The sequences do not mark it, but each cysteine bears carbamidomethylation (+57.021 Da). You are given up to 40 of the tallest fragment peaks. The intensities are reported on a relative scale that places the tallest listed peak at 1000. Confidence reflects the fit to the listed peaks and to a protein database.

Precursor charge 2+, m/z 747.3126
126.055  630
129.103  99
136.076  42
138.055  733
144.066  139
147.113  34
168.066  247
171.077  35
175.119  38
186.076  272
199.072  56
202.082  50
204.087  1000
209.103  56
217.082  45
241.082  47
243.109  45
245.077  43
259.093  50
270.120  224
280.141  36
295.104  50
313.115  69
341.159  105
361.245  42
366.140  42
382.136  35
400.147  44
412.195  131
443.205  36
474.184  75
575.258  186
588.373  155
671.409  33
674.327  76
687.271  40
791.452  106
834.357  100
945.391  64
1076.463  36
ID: ESNSNQCVYAAHN
Posterior probability: 0.99
Modifications: only the fixed ones
Formula: C59H88N20O24S
Theoretical neutral mass: 1492.6001 Da
Matched intensity: 23%
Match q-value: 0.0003
Termini: one end was not made by the enzyme
Stretches of unproven order: E1-S2, N3-S4, N5-Q6, H12-N13
Ions assigned:
  270.12 y2+ +HN
  341.16 y3+ +A
  412.20 y4+ +A
  575.26 y5+ +Y
  674.33 y6+ +V
  834.36 y7+ +C
  1076.46 y9+ +NQ
  217.08 b2+ +ES
  945.39 y8-NH3+
  199.07 b2-H2O+
  313.12 b3-H2O+
  400.15 b4-H2O+
  280.14 int(AAH)
  443.21 int(YAAH)
  136.08 imm. Y

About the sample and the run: Experimental condition: organism: Mus musculus; material: brain; treatment: sialidase. The proteins had been digested by trypsin. Mass spectrometer Orbitrap Fusion Lumos, fragmentation HCD.